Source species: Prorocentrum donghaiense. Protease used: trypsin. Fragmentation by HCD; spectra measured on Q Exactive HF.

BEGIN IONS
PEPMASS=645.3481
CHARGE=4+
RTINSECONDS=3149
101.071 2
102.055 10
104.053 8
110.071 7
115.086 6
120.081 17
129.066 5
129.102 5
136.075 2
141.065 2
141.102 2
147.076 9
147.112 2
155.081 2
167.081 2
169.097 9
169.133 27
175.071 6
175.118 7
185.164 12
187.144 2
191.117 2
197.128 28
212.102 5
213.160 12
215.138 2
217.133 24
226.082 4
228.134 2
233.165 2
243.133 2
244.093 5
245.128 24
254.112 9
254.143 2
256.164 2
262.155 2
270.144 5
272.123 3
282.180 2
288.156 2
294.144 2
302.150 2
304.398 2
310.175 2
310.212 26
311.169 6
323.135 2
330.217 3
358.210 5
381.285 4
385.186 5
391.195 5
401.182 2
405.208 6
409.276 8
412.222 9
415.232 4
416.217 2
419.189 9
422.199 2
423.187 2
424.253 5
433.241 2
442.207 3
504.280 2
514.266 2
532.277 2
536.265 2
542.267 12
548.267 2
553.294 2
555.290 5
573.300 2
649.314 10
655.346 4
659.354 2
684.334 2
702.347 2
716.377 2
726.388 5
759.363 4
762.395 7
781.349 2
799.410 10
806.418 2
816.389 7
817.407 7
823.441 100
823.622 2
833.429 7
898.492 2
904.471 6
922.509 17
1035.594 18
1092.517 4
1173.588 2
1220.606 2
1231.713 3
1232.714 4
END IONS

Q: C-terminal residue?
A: Arginine [R].

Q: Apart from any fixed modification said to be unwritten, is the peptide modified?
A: No, none to report.

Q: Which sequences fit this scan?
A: SSPFIGPFGTIENPVLVPAIHTER
Conf.: 99%
Competing matches: none close

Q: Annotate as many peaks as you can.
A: immonium E (102.06); immonium H (110.07); immonium F (120.08); a(2) (147.08); b(2) (175.07); y(1) (175.12); b(3)-H2O (254.11); b(3) (272.12); int PAI (282.18); int GPF (302.15); int PVL (310.21); int NPV (311.17); int PFI (358.21); a(4) (391.20); b(4)-H2O (401.18); y(3) (405.21); y(7)(2+) (412.22); int PFIG (415.23); b(4) (419.19); int NPVL (424.25); a(5) (504.28); b(5)-H2O (514.27); b(5) (532.28); y(4) (542.27); y(5) (655.35); int PFIGPF (659.35); y(6) (726.39); y(7)-NH3 (806.42); y(7) (823.44); y(8) (922.51); y(9) (1035.59); y(11) (1231.71)

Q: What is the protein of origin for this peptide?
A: Cytochrome c oxidase subunit 5B, mitochondrial (PCOR1329_LOCUS35788, A0ABN9T5J3, Prorocentrum cordatum), residues 133 to 156 (shared; other genes: 1).

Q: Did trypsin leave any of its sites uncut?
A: Missed cleavages: none.

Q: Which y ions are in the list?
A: y1, y3, y4, y5, y6, y7, y8, y9 and y11.